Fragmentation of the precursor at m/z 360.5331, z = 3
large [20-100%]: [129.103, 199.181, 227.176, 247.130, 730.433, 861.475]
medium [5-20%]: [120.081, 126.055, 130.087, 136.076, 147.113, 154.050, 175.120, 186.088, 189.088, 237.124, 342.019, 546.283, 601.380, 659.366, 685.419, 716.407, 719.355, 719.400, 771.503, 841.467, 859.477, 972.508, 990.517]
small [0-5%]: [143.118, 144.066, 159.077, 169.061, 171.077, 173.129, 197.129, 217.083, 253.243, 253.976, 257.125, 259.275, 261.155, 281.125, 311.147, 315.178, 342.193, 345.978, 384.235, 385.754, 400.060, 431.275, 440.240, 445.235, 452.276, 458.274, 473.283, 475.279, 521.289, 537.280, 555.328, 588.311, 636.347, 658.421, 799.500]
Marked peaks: y1 (147.11); y3 (431.28); y5 (601.38); y6 (716.41); y7++ (440.24); y1-H2O (129.10); y1-NH3 (130.09); a2 (173.13); immonium Y (136.08)
ID: VTYDGIQRK (0.99)
Modified residues: none; Calculated mass: 1078.5771 Da; Precursor error: +0.3 ppm; Bonds covered: 5 of 8; From protein: Low-density lipoprotein receptor-related protein 2 (LRP2, P98164); Position in protein: 584-592

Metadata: Material from Homo sapiens was analysed. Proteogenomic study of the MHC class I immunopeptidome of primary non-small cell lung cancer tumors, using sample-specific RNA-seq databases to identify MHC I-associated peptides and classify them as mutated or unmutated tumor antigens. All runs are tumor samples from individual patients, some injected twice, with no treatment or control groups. Sample details: material: lung tumor tissue; clinical group: non-small cell lung carcinoma; extract: MHC class I immunoprecipitation (W6/32), eluted peptides. Was there a digestion step? No, the peptides were measured without protease treatment. Instrument for these spectra: orbitrap.